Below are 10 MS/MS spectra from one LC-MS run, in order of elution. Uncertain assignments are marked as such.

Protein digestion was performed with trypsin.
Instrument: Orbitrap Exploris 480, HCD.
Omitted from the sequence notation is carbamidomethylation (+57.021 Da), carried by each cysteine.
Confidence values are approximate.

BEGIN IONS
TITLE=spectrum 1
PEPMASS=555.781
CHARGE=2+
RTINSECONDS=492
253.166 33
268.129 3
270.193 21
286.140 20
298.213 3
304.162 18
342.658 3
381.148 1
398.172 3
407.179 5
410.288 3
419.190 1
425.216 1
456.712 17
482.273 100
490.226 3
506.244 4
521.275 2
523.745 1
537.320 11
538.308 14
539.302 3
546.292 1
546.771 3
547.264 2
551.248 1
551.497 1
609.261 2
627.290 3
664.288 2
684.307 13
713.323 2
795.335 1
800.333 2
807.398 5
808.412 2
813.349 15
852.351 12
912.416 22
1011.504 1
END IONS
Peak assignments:
304.16: y2 +ER
419.19: y3 +D
490.23: y4 +A
627.29: y5 +H
684.31: y6 +G
342.66: y6++
813.35: y7 +E
407.18: y7++
912.42: y8 +V
456.71: y8++
506.24: y9++ +V
298.21: b3 +VVV
807.40: b8
795.34: y7-H2O
398.17: y7-H2O++
546.77: precursor-H2O++
547.26: precursor-NH3++
268.13: int(VEG-H2O)
286.14: int(VEG)
Interpretation: VVVEGHADER
Confidence: 99%
Elemental formula: C46H75N15O17

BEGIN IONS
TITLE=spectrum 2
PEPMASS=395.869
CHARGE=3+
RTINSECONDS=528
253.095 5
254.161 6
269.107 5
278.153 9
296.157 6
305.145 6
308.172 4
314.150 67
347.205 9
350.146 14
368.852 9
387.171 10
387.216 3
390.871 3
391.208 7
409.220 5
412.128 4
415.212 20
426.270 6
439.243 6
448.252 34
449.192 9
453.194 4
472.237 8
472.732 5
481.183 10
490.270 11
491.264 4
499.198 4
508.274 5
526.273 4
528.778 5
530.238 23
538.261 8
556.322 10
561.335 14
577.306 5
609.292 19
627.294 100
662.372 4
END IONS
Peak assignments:
490.27: y4
577.31: y5 +S
308.17: b3 +HAV
409.22: b4 +T
538.26: b5 +E
426.27: y4-CH4SO
391.21: b4-H2O
Interpretation: HAVTEASPM(ox)VK
Confidence: 90%
Elemental formula: C50H84N14O17S
Probable co-eluting peptide: RPGQSTITTAR [z=3] - b2 254.16, y3 347.21, b4 439.24, y4 448.25, b5 526.27, y5 561.34

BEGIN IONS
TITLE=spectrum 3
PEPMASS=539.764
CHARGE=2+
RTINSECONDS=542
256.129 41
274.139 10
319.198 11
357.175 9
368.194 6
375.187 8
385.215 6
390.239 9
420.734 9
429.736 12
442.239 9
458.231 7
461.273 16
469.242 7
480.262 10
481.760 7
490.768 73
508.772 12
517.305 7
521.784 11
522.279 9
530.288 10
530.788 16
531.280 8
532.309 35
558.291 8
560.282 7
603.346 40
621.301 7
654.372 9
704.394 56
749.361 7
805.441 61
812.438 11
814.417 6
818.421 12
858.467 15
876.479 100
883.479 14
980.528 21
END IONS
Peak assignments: none
Interpretation: unidentified
Some peaks fit a peptide that may have been co-isolated: TTATTAAAAATK [z=2] - b3 274.14, y3 319.20, b4 375.19, y5 461.27, y6 532.31, y7 603.35, y8 704.39, y9 805.44, y10 876.48

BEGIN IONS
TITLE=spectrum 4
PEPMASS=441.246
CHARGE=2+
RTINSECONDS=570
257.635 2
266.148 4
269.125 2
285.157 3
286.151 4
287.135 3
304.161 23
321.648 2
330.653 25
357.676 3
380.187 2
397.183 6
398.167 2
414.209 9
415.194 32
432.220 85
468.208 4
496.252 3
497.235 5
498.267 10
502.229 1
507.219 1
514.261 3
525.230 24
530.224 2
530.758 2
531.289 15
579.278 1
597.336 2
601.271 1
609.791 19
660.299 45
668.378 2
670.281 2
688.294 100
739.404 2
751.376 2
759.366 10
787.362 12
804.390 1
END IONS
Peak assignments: none
Interpretation: no reliable match

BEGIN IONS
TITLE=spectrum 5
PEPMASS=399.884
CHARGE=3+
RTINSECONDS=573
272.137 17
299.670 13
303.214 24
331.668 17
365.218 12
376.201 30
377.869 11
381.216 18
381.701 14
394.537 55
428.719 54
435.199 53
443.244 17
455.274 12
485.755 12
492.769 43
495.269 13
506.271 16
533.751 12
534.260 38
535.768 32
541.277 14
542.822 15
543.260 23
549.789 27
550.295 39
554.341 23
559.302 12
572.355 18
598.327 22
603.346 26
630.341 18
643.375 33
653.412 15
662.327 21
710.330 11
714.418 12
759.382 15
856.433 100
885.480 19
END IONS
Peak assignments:
365.22: y3 +FAK
559.30: y5 +GH
630.34: y6 +A
759.38: y7 +E
856.43: y8 +P
428.72: y8++
492.77: y9++ +K
549.79: y10++ +N
541.28: y10-NH3++
550.30: b5-H2O
Interpretation: VNKPEAGHFAK
Confidence: 99%
Elemental formula: C54H84N16O15

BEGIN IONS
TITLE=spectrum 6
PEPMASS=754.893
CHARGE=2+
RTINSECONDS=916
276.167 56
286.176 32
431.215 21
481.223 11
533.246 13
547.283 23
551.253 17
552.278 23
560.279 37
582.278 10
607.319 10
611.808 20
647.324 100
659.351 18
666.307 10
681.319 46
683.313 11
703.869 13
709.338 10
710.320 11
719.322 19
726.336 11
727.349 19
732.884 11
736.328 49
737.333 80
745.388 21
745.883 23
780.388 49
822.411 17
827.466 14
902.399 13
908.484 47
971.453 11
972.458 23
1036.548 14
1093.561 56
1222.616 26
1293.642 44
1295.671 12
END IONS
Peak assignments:
276.17: y2 +TR
552.28: y4 +FE
681.32: y5 +E
780.39: y6 +V
908.48: y7 +K
1036.55: y8 +Q
1093.56: y9 +G
547.28: y9++
1222.62: y10 +E
611.81: y10++
1293.64: y11 +A
647.32: y11++
703.87: y12++ +L
286.18: b3 +TLA
827.47: b8
745.39: precursor-H2O++
745.88: precursor-NH3++
Interpretation: TLAEGQKVEFETR with an M+1 precursor
Confidence: 90%
Elemental formula: C65H106N18O23

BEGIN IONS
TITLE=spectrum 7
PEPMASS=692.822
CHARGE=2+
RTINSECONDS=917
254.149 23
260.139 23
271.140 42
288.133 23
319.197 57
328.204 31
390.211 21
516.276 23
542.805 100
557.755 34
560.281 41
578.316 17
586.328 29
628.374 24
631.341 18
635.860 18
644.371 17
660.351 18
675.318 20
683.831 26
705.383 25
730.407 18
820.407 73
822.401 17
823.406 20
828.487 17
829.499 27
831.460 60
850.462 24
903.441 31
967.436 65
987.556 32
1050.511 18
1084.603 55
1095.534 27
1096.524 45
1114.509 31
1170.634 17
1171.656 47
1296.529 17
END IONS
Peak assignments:
319.20: y3 +TAK
967.44: y9
1114.51: y10 +F
557.76: y10++
271.14: b3 +VGN
Interpretation: VGNFMDDSSITAK
Confidence: 90%
Elemental formula: C58H93N15O22S
Probable co-eluting peptide: EVAPGVTVEQVQK [z=2] - y5 631.34, y6 730.41, y7 831.46, y10 1084.60

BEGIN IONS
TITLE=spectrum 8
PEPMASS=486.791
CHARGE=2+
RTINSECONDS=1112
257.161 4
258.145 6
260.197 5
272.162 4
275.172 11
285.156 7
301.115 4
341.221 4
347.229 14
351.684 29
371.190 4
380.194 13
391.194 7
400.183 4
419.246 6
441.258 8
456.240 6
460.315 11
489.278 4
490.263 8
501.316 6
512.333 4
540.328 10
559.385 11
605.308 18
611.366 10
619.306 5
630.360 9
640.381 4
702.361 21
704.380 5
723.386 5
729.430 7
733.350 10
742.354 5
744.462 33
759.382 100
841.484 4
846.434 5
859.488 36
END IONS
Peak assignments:
260.20: y2 +IK
347.23: y3 +S
460.32: y4 +I
559.39: y5 +V
744.46: y7 +GQ
859.49: y8 +D
841.48: y8-H2O
258.15: a3
285.16: int(GQV)
301.12: int(DGQ)
341.22: int(QVI)
400.18: int(DGQV)
Interpretation: LDGQVISIK
Confidence: 99%
Elemental formula: C43H77N11O14
Probable co-eluting peptide: TLGPGEMLR [z=2] - b3 272.16, y3 419.25, y5 605.31, y6 702.36, y7 759.38

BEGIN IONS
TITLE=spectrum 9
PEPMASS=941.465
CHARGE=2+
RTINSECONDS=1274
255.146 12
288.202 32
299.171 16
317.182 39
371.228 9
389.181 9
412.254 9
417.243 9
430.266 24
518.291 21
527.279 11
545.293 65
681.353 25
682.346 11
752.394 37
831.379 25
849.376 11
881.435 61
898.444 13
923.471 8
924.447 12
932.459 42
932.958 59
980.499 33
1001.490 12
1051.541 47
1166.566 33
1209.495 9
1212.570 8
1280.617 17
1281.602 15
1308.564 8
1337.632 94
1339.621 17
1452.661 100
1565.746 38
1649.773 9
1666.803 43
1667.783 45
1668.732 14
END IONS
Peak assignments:
288.20: y2 +LR
417.24: y3 +E
518.29: y4 +T
681.35: y5 +Y
752.39: y6 +A
881.44: y7 +E
980.50: y8 +V
1051.54: y9 +A
1166.57: y10 +D
1280.62: y11 +N
1337.63: y12 +G
317.18: b3 +SKT
430.27: b4 +I
299.17: b3-H2O
412.25: b4-H2O
527.28: b5-NH3
932.46: precursor-NH3++
932.96: precursor-NH3++ isotope
Interpretation: SKTINGNDAVEAYTELR with an M+1 precursor
Confidence: 90%
Elemental formula: C79H129N23O30

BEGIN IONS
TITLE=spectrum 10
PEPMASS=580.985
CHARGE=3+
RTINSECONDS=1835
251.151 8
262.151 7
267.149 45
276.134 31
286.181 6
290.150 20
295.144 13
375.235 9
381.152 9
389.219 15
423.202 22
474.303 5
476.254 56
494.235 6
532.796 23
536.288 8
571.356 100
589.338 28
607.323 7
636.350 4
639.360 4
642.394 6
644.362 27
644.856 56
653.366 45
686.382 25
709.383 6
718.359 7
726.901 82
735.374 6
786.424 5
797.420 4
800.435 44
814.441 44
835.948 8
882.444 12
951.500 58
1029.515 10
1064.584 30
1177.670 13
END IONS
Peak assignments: none
Interpretation: none found